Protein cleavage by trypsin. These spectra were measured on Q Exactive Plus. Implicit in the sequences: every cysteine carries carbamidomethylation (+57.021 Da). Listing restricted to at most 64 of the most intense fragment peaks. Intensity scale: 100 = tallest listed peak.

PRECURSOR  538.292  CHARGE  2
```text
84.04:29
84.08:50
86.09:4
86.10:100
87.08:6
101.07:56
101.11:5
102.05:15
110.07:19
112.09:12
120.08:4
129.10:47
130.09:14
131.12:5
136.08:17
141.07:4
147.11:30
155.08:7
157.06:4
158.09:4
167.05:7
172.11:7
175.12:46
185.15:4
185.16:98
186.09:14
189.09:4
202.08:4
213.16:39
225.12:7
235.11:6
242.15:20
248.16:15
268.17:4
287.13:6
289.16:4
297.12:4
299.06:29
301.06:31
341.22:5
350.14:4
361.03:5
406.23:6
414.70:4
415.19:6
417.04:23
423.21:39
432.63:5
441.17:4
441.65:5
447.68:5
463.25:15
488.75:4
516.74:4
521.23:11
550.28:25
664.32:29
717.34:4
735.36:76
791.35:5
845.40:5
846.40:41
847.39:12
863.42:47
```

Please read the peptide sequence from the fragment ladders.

Given a precursor m/z of 538.292 and a charge of 2+, the neutral mass equals 1074.569 Da.

y-ion series, C-terminus onward, starting at 19.018 (water plus a proton):
y1 147.11: +128.09 = K
y2 248.16: +101.05 = T
y4 406.23: +158.07 = a mass that would fit A + S, or G + T
y5 463.25: +57.02 = G
y6 550.28: +87.03 = S
y7 664.32: +114.04 = N
y8 735.36: +71.04 = A
y9 863.42: +128.06 = Q
Last y ion to whole peptide (MH+): 212.16 = a mass that would fit L/I + V

For the b series, read from the N-terminus and start from a proton (1.007):
b2 213.16: +212.15 = a mass that would fit L/I + V
b3 341.22: +128.06 = Q

From these steps alone: [212.15]QANSG[158.07]TK.

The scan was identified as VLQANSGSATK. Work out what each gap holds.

VL weighs 212.152, for the gap of 212.15.
SA weighs 158.069, for the gap of 158.07.
Its calculated mass is 1074.567 Da, and the precursor gives 1074.569.

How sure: 0.99
Interpreted peaks: 84.04 (imm Q-NH3) | 84.08 (imm K-NH3) | 86.10 (imm L/I) | 101.07 (imm Q) | 101.11 (imm K) | 129.10 (y1-H2O) | 130.09 (y1-NH3) | 147.11 (y1) | 158.09 (int(AN-CO)) | 185.16 (a2) | 186.09 (int(AN)) | 202.08 (int(NS)) | 213.16 (b2) | 242.15 (int(LQ)) | 248.16 (y2) | 341.22 (b3) | 406.23 (y4) | 423.21 (y9-H2O^2+) | 463.25 (y5) | 488.75 (y10^2+) | 550.28 (y6) | 664.32 (y7) | 735.36 (y8) | 845.40 (y9-H2O) | 846.40 (y9-NH3) | 863.42 (y9)